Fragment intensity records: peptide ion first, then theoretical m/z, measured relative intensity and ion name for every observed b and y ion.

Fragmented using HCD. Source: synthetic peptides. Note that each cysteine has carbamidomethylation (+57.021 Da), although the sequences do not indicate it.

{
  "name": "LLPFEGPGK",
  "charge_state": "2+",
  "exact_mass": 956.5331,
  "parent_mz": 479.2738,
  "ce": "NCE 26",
  "mz": [366.190,731.372,227.175,634.320,487.251,358.208,422.732,301.187],
  "intensity": [999,619,130,70,60,40,20,10],
  "ion": ["y7++","y7","b2","y6","y5","y4","y8++","y3"]
}

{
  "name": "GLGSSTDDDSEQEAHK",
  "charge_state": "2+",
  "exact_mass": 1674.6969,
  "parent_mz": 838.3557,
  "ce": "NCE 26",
  "mz": [753.303,681.276,1274.513,724.792,828.385,1058.438,1173.465,284.172,943.412,1361.545,171.113,315.166,355.209,484.251,612.310,637.760,809.845,848.327,228.134,618.273,741.353],
  "intensity": [999,312,312,250,250,250,250,187,187,187,125,125,125,125,125,125,125,125,62,62,62],
  "ion": ["y14++","y12++","y11","y13++","y7","y9","y10","y2","y8","y12","b2","b4","y3","y4","y5","y11++","y15++","b9","b3","b7","y6"]
}

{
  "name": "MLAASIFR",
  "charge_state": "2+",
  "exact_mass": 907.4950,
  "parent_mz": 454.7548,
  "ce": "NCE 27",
  "mz": [664.378,245.132,593.341,777.462,522.303,316.169,435.271,175.119,322.187,389.235],
  "intensity": [999,240,240,180,140,90,30,20,20,10],
  "ion": ["y6","b2","y5","y7","y4","b3","y3","y1","y2","y7++"]
}

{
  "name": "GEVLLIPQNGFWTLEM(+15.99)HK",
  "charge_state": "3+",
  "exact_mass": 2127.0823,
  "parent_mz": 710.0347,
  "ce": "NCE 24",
  "mz": [752.356,808.898,286.140,865.440,512.308,399.224,187.071,921.982,625.392,147.113,774.381,960.461,971.516,1503.705,703.830],
  "intensity": [999,310,180,140,130,100,90,80,70,20,20,20,20,20,10],
  "ion": ["y12++","y13++","b3","y14++","b5","b4","b2","y15++","b6","y1","y6","y7","y16++","y12","y11++"]
}

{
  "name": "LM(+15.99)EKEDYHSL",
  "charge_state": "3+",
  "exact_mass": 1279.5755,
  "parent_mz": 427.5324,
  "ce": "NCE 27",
  "mz": [584.253,575.248,110.071,219.134,763.326,634.283,132.102,510.735,519.256,356.193,446.214,531.732,390.169,261.127,891.421,925.397,324.157,381.671,382.167,762.334],
  "intensity": [999,380,230,220,200,160,150,150,150,100,100,90,80,70,70,50,40,40,30,30],
  "ion": ["y9++","b9++","immonium H","y2","y6","y5","y1","y8++","y4","y3","y7++","b8++","b3","b2","y7","b7","b5++","b6++","y6++","b6"]
}

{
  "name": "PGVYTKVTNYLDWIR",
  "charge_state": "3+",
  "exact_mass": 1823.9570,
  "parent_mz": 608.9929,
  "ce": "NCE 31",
  "mz": [589.309,864.459,865.457,702.393,155.081,1080.547,474.282,786.414,254.150,1179.616,979.500,590.311,175.119,704.883,835.949,654.359,646.356,518.261,417.213,288.203,373.216,676.348,846.472,960.515,1307.711,423.740,562.293,745.424,480.761,1123.578,351.700,490.253,433.232,540.777,769.388,1408.758],
  "intensity": [999,968,968,921,874,796,718,562,515,437,375,328,297,281,281,219,203,172,156,109,94,94,94,94,94,78,78,78,62,62,47,47,31,31,31,31],
  "ion": ["y4","y14++","y6","y5","b2","y8","y3","y12++","b3","y9","y7","y9++","y1","y11++","y13++","y10++","b6","b5","b4","y2","b7++","b12++","b8","b9","y10","b8++","b10++","b7","b9++","b10","y5++","y7++","y6++","y8++","b13++","y11"]
}

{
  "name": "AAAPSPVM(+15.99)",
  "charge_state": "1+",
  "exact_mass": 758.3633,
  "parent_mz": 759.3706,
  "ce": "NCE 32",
  "mz": [362.174,546.259,166.053,449.206,617.296,265.122,214.119,594.325,143.081,311.171,398.203],
  "intensity": [999,440,190,120,120,80,40,30,20,20,20],
  "ion": ["y3","y5","y1","y4","y6","y2","b3","b7","b2","b4","b5"]
}